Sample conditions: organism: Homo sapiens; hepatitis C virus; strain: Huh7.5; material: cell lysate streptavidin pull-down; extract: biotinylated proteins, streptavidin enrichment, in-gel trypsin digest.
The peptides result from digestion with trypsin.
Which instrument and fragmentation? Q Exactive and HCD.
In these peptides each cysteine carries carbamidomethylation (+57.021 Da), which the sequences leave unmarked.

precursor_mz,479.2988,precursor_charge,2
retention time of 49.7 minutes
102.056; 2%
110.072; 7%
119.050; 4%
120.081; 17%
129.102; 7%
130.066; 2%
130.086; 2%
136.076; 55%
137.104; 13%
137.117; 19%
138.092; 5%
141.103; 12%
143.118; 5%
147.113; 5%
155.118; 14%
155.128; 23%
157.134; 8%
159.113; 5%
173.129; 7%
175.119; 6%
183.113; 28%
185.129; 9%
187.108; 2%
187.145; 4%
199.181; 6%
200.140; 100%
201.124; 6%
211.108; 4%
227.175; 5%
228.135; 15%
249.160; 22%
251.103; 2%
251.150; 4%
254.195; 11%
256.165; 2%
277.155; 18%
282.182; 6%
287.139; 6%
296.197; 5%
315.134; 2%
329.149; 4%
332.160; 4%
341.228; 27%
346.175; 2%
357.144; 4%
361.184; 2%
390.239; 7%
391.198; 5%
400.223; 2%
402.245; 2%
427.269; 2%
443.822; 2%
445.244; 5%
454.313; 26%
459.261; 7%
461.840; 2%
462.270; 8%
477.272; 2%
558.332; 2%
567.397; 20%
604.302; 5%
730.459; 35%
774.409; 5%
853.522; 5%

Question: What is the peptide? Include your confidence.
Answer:
  NLYIISVK(+8) [99%]

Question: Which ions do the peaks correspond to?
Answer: 155.128 y1 +K(+8) | 254.195 y2 +V | 341.228 y3 +S | 454.313 y4 +I | 567.397 y5 +I | 730.459 y6 +Y | 228.135 b2 +NL | 391.198 b3 +Y | 137.117 y1-H2O | 211.108 b2-NH3 | 200.140 a2 | 159.113 int SV-CO | 173.129 int IS-CO | 183.113 int IS-H2O | 187.108 int SV | 199.181 int II-CO | 201.124 int IS | 227.175 int II | 249.160 int LY-CO | 277.155 int LY | 390.239 int LYI | 477.272 int YIIS | 136.076 Y immonium

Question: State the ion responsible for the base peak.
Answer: The identity of the m/z 200.140 peak is a2: the first 2 residues (NL), charge 1+, minus CO.